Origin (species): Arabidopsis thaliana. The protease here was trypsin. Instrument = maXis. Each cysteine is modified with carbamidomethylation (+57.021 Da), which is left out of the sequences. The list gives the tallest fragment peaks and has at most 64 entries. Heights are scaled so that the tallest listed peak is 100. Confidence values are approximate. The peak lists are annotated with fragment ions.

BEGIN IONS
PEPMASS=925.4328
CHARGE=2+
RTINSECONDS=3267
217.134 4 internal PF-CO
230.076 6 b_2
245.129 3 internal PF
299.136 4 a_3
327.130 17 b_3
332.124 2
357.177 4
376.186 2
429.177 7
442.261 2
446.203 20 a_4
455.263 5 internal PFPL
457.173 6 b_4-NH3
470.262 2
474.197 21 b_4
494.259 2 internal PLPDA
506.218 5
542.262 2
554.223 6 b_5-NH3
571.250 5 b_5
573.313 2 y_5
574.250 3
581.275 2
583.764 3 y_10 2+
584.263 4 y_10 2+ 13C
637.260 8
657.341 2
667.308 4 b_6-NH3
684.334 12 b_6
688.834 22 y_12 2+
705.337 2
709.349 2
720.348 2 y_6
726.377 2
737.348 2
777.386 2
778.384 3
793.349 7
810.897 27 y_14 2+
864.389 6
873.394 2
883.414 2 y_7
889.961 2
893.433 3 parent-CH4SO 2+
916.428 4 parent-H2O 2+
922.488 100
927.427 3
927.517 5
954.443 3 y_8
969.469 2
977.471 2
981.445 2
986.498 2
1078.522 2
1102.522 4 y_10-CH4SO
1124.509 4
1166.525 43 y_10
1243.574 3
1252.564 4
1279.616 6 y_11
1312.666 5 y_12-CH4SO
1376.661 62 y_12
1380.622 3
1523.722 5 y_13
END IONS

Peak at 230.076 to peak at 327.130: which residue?
Delta = 97.054; match: proline (P) (residue mass 97.053).

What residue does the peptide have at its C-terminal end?
Arginine [R].

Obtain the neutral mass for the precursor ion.
Computed: 1848.851 Da. Method: (m/z − 1.00728) × 2.

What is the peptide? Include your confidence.
DNPFPLPDAYM[Oxidation]AAQQR (confident)

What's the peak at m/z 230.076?
At m/z 230.076: b_2, corresponding to the first 2 residues (DN), charge 1+.

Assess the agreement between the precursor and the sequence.
Calculated m/z: 925.4305; error: +2.5 ppm.